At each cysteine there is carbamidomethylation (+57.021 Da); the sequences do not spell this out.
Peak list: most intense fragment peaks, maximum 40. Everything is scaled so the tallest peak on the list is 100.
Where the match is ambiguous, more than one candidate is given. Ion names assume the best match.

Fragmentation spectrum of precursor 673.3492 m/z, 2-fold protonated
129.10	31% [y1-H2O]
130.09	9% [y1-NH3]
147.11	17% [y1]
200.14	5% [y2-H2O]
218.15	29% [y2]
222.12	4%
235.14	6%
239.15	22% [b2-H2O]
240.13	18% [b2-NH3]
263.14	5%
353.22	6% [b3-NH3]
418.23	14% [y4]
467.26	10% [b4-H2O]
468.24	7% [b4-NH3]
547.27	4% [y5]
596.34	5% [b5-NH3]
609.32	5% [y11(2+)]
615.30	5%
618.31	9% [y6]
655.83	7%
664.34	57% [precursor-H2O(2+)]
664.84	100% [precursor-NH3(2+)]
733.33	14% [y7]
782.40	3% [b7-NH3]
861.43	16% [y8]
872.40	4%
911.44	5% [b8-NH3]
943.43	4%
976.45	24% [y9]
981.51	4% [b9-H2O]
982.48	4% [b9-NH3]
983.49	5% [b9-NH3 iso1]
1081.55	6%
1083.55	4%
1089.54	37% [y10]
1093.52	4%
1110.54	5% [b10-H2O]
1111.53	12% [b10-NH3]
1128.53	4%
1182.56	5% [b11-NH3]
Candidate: QKLDKDAEAEAK - high
PTMs: none | Formula: C56H96N16O22 | Theoretical neutral mass: 1344.6885 Da | Error: -3.5 ppm | Intensity explained: 90% | Bond coverage: 10 of 11 | Residues the ladder does not order: A9-E10

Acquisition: Source species: Flavobacterium johnsoniae UW101. Sample conditions: strain: UW101; extract: SDS-PAGE gel bands, trypsin digest. The peptides result from digestion with trypsin. Acquisition instrument: Orbitrap Fusion Lumos.